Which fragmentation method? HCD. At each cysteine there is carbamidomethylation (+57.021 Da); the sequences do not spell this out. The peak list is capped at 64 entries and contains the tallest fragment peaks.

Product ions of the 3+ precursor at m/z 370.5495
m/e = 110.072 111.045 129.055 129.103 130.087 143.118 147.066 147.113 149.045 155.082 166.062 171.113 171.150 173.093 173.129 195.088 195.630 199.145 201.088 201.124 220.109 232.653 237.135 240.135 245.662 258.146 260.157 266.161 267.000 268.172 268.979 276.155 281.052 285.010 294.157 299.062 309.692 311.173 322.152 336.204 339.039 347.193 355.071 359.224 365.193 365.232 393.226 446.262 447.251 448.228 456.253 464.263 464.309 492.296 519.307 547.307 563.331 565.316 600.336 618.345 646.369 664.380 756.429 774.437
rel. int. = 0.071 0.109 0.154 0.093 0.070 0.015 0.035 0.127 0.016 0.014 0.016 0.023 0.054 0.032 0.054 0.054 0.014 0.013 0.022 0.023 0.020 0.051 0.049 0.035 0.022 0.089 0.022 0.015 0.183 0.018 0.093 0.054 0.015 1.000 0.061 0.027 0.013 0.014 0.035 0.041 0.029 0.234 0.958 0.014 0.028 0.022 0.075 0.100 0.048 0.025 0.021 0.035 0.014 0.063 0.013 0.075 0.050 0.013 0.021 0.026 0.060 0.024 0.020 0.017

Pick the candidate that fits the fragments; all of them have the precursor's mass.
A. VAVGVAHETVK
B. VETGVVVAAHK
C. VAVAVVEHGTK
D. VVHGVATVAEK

Answer: D

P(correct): 0.99
Fragment ions:
147.113	y1
276.155	y2
347.193	y3
446.262	y4
547.307	y5
618.345	y6
774.437	y8
456.253	y9(2+)
199.145	b2
336.204	b3
393.226	b4
492.296	b5
563.331	b6
664.380	b7
129.103	y1-18
130.087	y1-17
258.146	y2-18
600.336	y6-18
756.429	y8-18
447.251	y9-18(2+)
646.369	b7-18
171.150	a2
365.232	a4
294.157	int. VHG
365.193	int. HGVA
110.072	immonium H